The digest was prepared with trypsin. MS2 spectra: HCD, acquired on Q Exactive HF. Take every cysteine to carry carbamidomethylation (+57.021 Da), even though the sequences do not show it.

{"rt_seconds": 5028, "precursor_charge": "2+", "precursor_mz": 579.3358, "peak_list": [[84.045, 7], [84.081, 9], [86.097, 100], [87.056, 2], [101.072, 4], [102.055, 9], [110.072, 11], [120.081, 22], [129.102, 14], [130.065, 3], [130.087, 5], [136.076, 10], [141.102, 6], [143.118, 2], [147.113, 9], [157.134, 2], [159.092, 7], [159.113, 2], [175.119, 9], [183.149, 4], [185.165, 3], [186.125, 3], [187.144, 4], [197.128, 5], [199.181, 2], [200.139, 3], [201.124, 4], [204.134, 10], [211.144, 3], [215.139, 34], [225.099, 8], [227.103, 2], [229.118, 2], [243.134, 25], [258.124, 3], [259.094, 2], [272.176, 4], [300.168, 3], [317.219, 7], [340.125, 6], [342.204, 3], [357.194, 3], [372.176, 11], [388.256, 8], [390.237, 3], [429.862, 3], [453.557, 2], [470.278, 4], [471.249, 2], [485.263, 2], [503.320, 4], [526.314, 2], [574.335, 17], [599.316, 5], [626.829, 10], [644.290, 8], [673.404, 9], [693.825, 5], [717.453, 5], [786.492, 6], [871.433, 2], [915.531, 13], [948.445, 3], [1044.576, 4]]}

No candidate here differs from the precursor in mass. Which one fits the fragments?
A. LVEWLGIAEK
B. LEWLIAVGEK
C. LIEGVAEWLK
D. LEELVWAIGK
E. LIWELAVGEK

D fits best. The b and y ions that match come to 3 for A, 4 for B, 2 for C, 12 for D and 2 for E.

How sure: near certain
Fragment assignments: 84.045 = imm. E-H2O | 84.081 = imm. K-NH3 | 86.097 = imm. L/I | 102.055 = imm. E | 129.102 = y1-H2O+ | 130.087 = y1-NH3+ | 147.113 = y1+ | 159.092 = imm. W | 186.125 = y2-H2O+ | 204.134 = y2+ | 215.139 = a2+ | 243.134 = b2+ | 258.124 = internal-WA | 259.094 = internal-EE | 317.219 = y3+ | 342.204 = internal-ELV | 357.194 = internal-VWA | 372.176 = b3+ | 388.256 = y4+ | 470.278 = internal-LVWA | 471.249 = internal-EELV | 485.263 = b4+ | 574.335 = y5+ | 673.404 = y6+ | 786.492 = y7+ | 915.531 = y8+ | 1044.576 = y9+